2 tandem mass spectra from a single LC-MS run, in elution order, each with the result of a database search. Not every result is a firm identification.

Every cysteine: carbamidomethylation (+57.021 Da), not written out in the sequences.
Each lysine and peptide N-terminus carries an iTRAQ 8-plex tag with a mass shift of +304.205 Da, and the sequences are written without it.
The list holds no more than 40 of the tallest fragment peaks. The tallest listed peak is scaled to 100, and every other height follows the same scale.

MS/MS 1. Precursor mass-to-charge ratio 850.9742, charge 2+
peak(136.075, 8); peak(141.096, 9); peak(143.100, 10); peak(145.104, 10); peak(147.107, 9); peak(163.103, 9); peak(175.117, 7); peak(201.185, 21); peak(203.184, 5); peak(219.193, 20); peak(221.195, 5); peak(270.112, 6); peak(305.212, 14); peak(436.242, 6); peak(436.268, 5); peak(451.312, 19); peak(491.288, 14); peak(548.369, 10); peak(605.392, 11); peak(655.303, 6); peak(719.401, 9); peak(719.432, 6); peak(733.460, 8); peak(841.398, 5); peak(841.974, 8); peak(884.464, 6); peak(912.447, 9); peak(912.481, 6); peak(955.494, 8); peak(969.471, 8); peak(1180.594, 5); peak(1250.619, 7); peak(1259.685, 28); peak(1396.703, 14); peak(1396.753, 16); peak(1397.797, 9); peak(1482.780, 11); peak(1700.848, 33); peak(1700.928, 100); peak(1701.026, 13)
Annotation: 451.312 -> y(1) | 491.288 -> b(1) | 719.401 -> b(3) | 1250.619 -> b(8) | 841.974 -> precursor-H2O^2 | 1700.928 -> precursor | 305.212 -> cleaved tag
ID: WLDSSEVEK
Confidence: 45%

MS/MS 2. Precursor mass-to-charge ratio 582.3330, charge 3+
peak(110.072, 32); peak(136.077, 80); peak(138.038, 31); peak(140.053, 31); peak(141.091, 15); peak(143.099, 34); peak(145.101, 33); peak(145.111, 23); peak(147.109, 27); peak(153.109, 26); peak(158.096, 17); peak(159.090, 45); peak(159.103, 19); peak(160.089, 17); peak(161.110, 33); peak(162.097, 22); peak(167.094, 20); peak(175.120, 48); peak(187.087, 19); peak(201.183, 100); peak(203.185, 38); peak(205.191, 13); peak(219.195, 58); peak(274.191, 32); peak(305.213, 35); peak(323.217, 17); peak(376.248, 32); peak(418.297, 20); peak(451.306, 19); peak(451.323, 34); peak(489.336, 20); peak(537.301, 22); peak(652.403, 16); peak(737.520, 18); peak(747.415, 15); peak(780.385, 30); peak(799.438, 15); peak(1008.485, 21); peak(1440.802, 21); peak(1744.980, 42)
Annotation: none
ID: unassigned

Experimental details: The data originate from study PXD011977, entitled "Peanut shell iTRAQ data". The sample was obtained from Arachis hypogaea. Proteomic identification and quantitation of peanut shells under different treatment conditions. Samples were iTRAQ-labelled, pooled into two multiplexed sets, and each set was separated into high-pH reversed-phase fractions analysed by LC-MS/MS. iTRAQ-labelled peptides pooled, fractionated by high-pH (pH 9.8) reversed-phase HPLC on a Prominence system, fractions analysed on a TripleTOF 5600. The sample: run type: fraction series; material: shell; extract: high-pH reversed-phase peptide fraction; itraq channels: mixed treatment conditions. Digest: trypsin. Instrument for these spectra: TripleTOF 5600.